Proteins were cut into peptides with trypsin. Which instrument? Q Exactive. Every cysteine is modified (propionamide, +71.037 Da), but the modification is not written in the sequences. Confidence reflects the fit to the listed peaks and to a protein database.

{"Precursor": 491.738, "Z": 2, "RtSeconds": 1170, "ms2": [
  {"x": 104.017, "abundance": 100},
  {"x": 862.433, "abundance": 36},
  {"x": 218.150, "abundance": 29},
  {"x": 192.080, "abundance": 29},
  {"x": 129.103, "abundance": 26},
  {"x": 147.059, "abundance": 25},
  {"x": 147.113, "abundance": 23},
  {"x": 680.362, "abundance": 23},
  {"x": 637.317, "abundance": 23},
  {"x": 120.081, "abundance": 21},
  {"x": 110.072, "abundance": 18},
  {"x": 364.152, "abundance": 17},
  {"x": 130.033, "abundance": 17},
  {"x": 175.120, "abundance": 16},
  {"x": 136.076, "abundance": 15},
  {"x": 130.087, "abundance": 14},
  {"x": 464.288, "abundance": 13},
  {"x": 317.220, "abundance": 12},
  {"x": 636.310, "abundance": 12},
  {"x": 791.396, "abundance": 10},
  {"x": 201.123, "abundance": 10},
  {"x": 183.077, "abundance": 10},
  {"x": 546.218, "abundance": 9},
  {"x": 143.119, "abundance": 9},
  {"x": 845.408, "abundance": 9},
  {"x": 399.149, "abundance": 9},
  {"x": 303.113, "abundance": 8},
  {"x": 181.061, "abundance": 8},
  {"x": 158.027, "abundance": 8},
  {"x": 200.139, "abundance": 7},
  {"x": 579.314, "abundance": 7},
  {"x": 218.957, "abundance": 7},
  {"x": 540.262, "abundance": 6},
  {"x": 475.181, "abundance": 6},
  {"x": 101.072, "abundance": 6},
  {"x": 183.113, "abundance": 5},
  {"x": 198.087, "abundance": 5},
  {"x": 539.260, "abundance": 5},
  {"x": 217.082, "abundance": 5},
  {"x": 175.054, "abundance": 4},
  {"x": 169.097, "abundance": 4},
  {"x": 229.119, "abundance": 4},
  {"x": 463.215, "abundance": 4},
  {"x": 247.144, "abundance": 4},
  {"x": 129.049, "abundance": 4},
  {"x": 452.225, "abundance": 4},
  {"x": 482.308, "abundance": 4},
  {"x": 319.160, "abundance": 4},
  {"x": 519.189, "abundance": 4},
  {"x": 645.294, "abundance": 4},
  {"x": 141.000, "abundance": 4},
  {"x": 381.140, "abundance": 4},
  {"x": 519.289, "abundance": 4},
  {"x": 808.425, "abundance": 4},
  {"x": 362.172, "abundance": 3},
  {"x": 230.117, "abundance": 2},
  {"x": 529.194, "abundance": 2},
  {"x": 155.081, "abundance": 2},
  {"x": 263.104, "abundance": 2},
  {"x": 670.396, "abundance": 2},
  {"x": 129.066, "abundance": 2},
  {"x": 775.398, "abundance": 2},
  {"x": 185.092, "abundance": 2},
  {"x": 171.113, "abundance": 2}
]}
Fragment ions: 147.113 y1, 218.150 y2, 317.220 y3, 464.288 y4, 579.314 y5, 680.362 y6, 808.425 y7, 303.113 b2, 519.189 b4, 129.103 y1-H2O, 130.087 y1-NH3, 200.139 y2-H2O, 201.123 y2-NH3, 791.396 y7-NH3, 147.059 a1, 362.172 internal-DFV, 364.152 internal-TDF, 101.072 immonium Q, 120.081 immonium F
Proposed sequence: CQTDFVAK
Estimated probability: 99%
Mods: only the fixed ones
Elemental formula: C42H67N11O14S
Calculated mass: 981.4590 Da
Explained intensity: 37%
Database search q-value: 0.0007
Measured neutral mass: 981.461 Da